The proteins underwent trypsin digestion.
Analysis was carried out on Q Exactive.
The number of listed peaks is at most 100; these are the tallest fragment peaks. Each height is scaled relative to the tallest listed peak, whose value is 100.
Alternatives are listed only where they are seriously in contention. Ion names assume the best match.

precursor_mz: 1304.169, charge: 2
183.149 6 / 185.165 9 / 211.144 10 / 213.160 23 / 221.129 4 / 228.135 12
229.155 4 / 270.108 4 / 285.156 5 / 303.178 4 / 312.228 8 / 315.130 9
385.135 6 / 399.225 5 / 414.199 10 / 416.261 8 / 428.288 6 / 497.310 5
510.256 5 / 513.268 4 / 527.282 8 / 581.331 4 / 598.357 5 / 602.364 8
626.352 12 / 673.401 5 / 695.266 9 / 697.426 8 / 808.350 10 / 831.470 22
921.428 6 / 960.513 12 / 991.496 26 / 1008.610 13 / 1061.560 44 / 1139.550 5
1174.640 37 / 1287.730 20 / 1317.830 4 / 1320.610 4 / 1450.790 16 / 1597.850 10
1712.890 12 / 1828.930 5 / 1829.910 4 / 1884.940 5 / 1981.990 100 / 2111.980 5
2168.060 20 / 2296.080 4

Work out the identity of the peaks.
303.178 -> y2; 416.261 -> y3; 602.364 -> y5; 673.401 -> y6; 831.470 -> y8; 960.513 -> y9; 1061.560 -> y10; 1174.640 -> y11; 1287.730 -> y12; 1450.790 -> y13; 1597.850 -> y14; 1712.890 -> y15; 1884.940 -> y17; 1981.990 -> y18; 991.496 -> y18(2+); 2168.060 -> y20; 213.160 -> b2; 312.228 -> b3; 497.310 -> b5; 626.352 -> b6; 1320.610 -> b12; 1139.550 -> b11-H2O; 185.165 -> a2; 598.357 -> a6; 228.135 -> internal-VQ; 270.108 -> internal-PGD; 285.156 -> internal-VQG; 315.130 -> internal-QGE; 385.135 -> internal-PGDD; 414.199 -> internal-VQGE; 695.266 -> internal-PGDDFY

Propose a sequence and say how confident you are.
IVVQGEPGDDFYIITEGTASVLQR - 0.99

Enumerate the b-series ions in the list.
b2, b3, b5, b6 and b12.